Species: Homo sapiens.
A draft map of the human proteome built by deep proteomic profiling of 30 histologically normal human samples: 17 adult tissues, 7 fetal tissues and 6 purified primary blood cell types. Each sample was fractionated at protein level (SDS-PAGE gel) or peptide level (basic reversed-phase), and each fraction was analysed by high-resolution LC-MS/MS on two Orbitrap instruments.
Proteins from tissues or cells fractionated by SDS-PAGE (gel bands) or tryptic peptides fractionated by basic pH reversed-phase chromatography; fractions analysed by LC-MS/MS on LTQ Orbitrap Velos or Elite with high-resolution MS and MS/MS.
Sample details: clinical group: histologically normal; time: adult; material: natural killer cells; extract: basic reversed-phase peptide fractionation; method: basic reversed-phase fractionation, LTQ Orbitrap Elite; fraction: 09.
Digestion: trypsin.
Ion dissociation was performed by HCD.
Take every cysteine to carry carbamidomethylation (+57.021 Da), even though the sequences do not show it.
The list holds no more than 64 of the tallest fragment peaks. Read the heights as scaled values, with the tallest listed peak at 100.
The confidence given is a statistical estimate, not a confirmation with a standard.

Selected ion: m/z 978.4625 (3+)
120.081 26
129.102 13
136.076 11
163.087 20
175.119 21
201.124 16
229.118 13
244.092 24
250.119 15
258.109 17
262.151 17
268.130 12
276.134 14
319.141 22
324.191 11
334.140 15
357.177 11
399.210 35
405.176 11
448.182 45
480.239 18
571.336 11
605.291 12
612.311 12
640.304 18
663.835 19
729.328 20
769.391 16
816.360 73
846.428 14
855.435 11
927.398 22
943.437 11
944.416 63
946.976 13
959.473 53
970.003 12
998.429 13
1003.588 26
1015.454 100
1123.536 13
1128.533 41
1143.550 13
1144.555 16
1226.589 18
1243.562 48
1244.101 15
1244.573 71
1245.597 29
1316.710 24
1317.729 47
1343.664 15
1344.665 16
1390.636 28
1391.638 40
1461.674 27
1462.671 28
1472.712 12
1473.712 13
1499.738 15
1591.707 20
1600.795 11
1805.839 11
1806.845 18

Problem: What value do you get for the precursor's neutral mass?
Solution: Evaluating 3 × (m/z − 1.00728) gives 2932.366 Da.

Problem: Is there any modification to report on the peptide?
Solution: Yes, carbamylation on the N-terminus.

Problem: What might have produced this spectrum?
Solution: [+43.0058]-FQELQRNPSTVEAFDLAQSNSEHSR [0.99]

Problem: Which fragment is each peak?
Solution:
- imm(F), 120.081
- a1, 163.087
- y1, 175.119
- int TV, 201.124
- int VE, 229.118
- int QE, 258.109
- y2, 262.151
- b2, 319.141
- int AFD, 334.140
- y3, 399.210
- b3, 448.182
- b7 2+, 480.239
- y6, 729.328
- y7, 816.360
- y8-NH3, 927.398
- y8, 944.416
- b7, 959.473
- y9-NH3, 998.429
- y9, 1015.454
- y10, 1128.533
- b9, 1143.550
- b9 isotope, 1144.555
- b10-H2O, 1226.589
- y11, 1243.562
- y11 isotope, 1244.573
- b11, 1343.664
- b11 isotope, 1344.665
- y12, 1390.636
- y12 isotope, 1391.638
- y13, 1461.674
- y13 isotope, 1462.671
- b12, 1472.712
- b12 isotope, 1473.712
- b15, 1805.839
- b15 isotope, 1806.845

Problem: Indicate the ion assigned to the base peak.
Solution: m/z 1015.454: y9, the last 9 residues (AQSNSEHSR), charge 1+.

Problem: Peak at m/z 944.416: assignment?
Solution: The ion at m/z 944.416 is y8, corresponding to the last 8 residues (QSNSEHSR), charge 1+.

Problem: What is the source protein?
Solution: Phosphoribosylformylglycinamidine synthase (PFAS, O15067), residues 207 to 231.